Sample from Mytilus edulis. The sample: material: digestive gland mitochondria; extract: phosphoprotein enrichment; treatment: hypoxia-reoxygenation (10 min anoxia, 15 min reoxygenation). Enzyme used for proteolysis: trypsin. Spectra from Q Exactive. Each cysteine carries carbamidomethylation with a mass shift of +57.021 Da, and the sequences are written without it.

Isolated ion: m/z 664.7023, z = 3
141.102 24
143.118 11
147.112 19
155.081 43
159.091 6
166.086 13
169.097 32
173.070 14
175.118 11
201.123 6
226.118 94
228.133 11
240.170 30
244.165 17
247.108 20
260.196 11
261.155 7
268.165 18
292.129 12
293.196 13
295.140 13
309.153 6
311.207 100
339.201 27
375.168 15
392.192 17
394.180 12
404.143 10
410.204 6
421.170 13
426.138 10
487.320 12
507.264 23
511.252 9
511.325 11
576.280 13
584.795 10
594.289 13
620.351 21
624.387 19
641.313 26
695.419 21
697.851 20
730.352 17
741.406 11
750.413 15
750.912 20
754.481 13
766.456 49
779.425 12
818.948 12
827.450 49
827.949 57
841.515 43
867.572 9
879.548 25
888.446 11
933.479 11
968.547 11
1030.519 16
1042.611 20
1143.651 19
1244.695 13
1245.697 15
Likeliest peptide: APGIPGPGTTTYIAAHNLIK
Certainty: 99%
Other contenders: none close
Error: +0.5 ppm
Intensity explained: 56%
Cleavages seen: 14 of 19
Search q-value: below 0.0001
Taxon: Mytilus edulis
Measured neutral mass: 1991.085 Da
Residues whose order the peaks leave open: A1-P2, P5-G6, P7-T9, N17-L18
Assignments:
141.102 24 a2
143.118 11 none
147.112 19 y1
155.081 43 none
159.091 6 none
166.086 13 none
169.097 32 b2
173.070 14 none
175.118 11 none
201.123 6 none
226.118 94 b3
228.133 11 none
240.170 30 none
244.165 17 y4++
247.108 20 none
260.196 11 y2
261.155 7 none
268.165 18 int(PGI)
292.129 12 none
293.196 13 none
295.140 13 none
309.153 6 int(PGPG)
311.207 100 a4
339.201 27 b4
375.168 15 none
392.192 17 none
394.180 12 int(AAHN)
404.143 10 none
410.204 6 int(PGPGT)
421.170 13 none
426.138 10 none
487.320 12 y4
507.264 23 none
511.252 9 int(PGPGTT)
511.325 11 none
576.280 13 none
584.795 10 none
594.289 13 none
620.351 21 none
624.387 19 y5
641.313 26 none
695.419 21 y6
697.851 20 none
730.352 17 none
741.406 11 y14-H2O++
750.413 15 y14++
750.912 20 y14++ isotope
754.481 13 none
766.456 49 y7
779.425 12 none
818.948 12 none
827.450 49 y16++
827.949 57 y16++ isotope
841.515 43 none
867.572 9 none
879.548 25 y8
888.446 11 none
933.479 11 none
968.547 11 none
1030.519 16 none
1042.611 20 y9
1143.651 19 y10
1244.695 13 y11
1245.697 15 y11 isotope